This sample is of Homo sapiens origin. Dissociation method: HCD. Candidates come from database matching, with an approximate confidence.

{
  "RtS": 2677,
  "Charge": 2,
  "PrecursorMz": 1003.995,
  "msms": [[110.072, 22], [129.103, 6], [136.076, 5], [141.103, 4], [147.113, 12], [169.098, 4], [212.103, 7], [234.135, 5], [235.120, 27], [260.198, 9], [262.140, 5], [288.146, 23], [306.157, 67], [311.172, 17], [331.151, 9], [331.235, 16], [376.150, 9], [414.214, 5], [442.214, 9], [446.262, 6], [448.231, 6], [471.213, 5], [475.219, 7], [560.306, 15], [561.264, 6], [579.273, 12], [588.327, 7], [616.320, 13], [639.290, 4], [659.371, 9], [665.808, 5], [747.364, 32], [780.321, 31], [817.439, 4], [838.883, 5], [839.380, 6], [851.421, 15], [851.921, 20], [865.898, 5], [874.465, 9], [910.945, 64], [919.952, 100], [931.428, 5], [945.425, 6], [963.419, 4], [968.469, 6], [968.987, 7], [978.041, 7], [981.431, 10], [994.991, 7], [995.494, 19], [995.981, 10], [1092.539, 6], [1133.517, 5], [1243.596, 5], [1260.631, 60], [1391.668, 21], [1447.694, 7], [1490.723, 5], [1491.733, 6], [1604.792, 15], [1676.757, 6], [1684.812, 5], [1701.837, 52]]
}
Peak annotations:
m/z 110.072: immonium H
m/z 129.103: y1-H2O
m/z 141.103: a2
m/z 147.113: y1
m/z 169.098: b2
m/z 212.103: internal-PN
m/z 235.120: internal-PH
m/z 260.198: y2
m/z 288.146: b3-H2O
m/z 306.157: b3
m/z 311.172: internal-PNV
m/z 331.235: y3
m/z 442.214: internal-PNVM
m/z 446.262: y4
m/z 448.231: internal-HPNV
m/z 560.306: y5
m/z 588.327: a6
m/z 616.320: b6
m/z 639.290: b13^2
m/z 659.371: y6
m/z 665.808: b14-H2O^2
m/z 747.364: b7
m/z 817.439: y8
m/z 838.883: b17^2
m/z 839.380: b17^2 13C
m/z 851.421: y17^2
m/z 851.921: y17^2 13C
m/z 874.465: y9
m/z 910.945: y18-H2O^2
m/z 919.952: y18^2
m/z 968.469: y19^2
m/z 994.991: p-H2O^2
m/z 1092.539: y11
m/z 1133.517: b11
m/z 1243.596: y13-NH3
m/z 1260.631: y13
m/z 1391.668: y14
m/z 1447.694: b15
m/z 1604.792: y16
m/z 1676.757: b17
m/z 1684.812: y17-NH3
m/z 1701.837: y17
Potential peptides: {"APHPNVMPASMGSAVNDALK": "secure"}
Mods: none
Cleavages seen: 16 of 19
Species: Homo sapiens
Neutral mass: 2005.975 Da